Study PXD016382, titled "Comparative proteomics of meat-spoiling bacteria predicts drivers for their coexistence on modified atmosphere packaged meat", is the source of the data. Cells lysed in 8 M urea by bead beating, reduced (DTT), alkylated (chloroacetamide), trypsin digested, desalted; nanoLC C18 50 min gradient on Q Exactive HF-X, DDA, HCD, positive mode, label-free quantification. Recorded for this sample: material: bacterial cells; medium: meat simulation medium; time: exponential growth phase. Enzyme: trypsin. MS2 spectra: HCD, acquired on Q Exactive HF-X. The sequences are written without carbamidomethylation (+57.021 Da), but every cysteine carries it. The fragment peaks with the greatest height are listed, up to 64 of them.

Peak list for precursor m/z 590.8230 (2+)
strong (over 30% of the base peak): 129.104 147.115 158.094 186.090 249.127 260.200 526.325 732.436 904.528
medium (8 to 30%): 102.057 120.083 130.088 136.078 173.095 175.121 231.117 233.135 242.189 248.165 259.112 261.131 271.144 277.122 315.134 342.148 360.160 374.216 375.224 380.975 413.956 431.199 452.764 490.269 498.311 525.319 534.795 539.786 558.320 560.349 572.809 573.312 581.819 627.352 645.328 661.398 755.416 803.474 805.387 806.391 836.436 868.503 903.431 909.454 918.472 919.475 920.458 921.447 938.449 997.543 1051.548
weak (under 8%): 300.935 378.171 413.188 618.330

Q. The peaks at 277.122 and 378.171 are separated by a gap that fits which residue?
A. Here the gap is 101.049, a match for threonine (T) with its residue mass of 101.048.

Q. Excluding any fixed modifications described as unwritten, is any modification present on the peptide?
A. No, none to report.

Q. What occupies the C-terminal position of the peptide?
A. Lysine (K)

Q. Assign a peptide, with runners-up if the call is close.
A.
* EFTAATGKDIK | firm

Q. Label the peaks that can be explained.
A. 129.104 (y1-H2O+), 260.200 (y2+), 249.127 (a2+), 147.115 (y1+), 732.436 (y7+), 904.528 (y9+), 581.819 (precursor-H2O++), 803.474 (y8+), 661.398 (y6+), 130.088 (y1-NH3+), 360.160 (b3-H2O+), 921.447 (b9+), 277.122 (b2+), 560.349 (y5+), 903.431 (b9-H2O+), 102.057 (a1+), 431.199 (b4-H2O+), 259.112 (b2-H2O+), 452.764 (y9++), 375.224 (y3+), 173.095 (internal TA), 242.189 (y2-H2O+), 120.083 (imm(F)), 378.171 (b3+)

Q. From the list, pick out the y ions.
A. y1, y2, y3, y5, y6, y7, y8 and y9.

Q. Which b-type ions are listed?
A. b2, b3 and b9.

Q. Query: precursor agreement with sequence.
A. That is an error of +15.1 ppm, since the calculated m/z is 590.8141.

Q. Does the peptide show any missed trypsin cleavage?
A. 1 (after K8).